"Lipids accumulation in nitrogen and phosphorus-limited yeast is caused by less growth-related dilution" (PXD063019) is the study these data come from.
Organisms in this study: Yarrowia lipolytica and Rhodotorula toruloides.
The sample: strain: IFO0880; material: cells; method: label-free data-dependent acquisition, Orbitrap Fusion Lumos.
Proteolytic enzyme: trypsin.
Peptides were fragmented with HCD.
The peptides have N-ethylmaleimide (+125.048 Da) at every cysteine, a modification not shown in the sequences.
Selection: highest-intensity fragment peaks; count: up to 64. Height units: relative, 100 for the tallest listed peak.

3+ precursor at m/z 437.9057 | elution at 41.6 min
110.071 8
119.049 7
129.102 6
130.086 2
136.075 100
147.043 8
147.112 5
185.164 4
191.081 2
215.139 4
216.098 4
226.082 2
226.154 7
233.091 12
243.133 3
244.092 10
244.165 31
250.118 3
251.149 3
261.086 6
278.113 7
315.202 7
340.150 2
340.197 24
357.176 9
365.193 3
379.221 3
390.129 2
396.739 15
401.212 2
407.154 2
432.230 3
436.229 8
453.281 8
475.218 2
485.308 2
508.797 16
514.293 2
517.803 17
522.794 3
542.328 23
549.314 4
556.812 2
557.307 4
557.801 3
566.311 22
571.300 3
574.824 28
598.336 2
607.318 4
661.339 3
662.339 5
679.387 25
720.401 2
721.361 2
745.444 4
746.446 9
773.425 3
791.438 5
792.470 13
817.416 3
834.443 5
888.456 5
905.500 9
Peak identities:
| m/z | ion |
|---|---|
| 147.112 | y1 +K |
| 244.165 | y2 +P |
| 315.202 | y3 +A |
| 485.308 | y5 +GI |
| 542.328 | y6 +G |
| 679.387 | y7 +H |
| 340.197 | y7^2 |
| 792.470 | y8 +L |
| 396.739 | y8^2 |
| 453.281 | y9^2 +L |
| 517.803 | y10^2 +E |
| 574.824 | y11^2 +N |
| 278.113 | b2 +YN |
| 407.154 | b3 +E |
| 129.102 | y1-H2O |
| 130.086 | y1-NH3 |
| 226.154 | y2-H2O |
| 508.797 | y10-H2O^2 |
| 566.311 | y11-NH3^2 |
| 261.086 | b2-NH3 |
| 390.129 | b3-NH3 |
| 250.118 | a2 |
| 432.230 | precursor-NH3^3 |
| 215.139 | int EL-CO |
| 216.098 | int NE-CO |
| 226.082 | int NE-H2O |
| 243.133 | int EL |
| 244.092 | int NE |
| 251.149 | int LH |
| 357.176 | int NEL |
| 365.193 | int LHGG |
| 110.071 | H immonium |
| 136.075 | Y immonium |
Suggested sequence: YNELLHGGIAPK (99%)
Modified residues: none
Calculated monoisotopic mass: 1310.6983 Da
Bond coverage: 10 of 11
Measured neutral mass: 1310.695 Da